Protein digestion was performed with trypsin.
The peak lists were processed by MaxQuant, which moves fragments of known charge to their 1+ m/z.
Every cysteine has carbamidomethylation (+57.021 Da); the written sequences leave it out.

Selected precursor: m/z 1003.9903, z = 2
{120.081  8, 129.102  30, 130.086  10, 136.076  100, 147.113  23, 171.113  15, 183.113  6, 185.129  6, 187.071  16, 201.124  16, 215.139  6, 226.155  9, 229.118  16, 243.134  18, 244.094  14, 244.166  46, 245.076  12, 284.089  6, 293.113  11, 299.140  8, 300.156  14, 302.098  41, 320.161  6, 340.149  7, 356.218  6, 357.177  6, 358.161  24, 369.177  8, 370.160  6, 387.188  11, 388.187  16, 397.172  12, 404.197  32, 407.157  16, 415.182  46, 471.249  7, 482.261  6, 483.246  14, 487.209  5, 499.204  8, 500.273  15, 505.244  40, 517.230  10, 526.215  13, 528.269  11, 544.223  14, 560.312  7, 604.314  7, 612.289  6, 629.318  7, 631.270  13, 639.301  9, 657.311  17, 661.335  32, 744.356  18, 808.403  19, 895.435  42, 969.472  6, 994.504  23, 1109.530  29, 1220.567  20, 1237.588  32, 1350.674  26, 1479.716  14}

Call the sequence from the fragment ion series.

The precursor ion (m/z 1003.9903, charge 2+) has a neutral mass of 2005.966 Da.

The y-ion series, read from the C-terminus, with a start of 19.018 (water plus a proton):
y1 147.113: +128.095 = K
y2 244.166: +97.053 = P
y3 404.197: +160.031 = C(+57.02)
y4 505.244: +101.047 = T
y5 604.314: +99.070 = V
y6 661.335: +57.021 = G
y7 808.403: +147.068 = F
y8 895.435: +87.032 = S
y9 994.504: +99.069 = V
y10 1109.530: +115.026 = D
y11 1237.588: +128.058 = Q
y12 1350.674: +113.086 = L/I
y13 1479.716: +129.042 = E
MH+ minus the last y ion: 527.26 = unidentified residues

From the N-terminus, the b series, with one proton (1.007) as its origin:
b2 171.113: +170.106 = a gap that could be A + V, or G + L/I
b3 300.156: +129.043 = E
b4 415.182: +115.026 = D
b5 528.269: +113.087 = L/I
b6 657.311: +129.042 = E

Sequence with mass gaps: [gap 170.106]EDLELQDVSFGVTCPK. Leu and Ile weigh the same, so both are written L.

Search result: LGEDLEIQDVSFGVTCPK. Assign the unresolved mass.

170.106 Da is LG, whose residues add up to 170.106.
Whole peptide: calculated 2005.967 Da, measured 2005.966.

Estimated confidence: 99%
What each peak is: imm F 120.081, y1-H2O 129.102, y1-NH3 130.086, y1 147.113, b2 171.113, int. VT-H2O 183.113, int. GE 187.071, int. VT 201.124, int. LE-CO 215.139, y2-H2O 226.155, int. DL 229.118, int. LE 243.134, int. QD 244.094, y2 244.166, int. ED 245.076, int. GED-H2O 284.089, b3 300.156, int. GED 302.098, int. EDL-H2O 340.149, int. LEI 356.218, int. IQD 357.177, int. EDL 358.161, a4 387.188, b4-H2O 397.172, y3 404.197, b4 415.182, int. DLEI 471.249, a5 500.273, y4 505.244, b5 528.269, y5 604.314, a6 629.318, b6-H2O 639.301, b6 657.311, y6 661.335, y7 808.403, y8 895.435, y9 994.504, y10 1109.530, y11-NH3 1220.567, y11 1237.588, y12 1350.674, y13 1479.716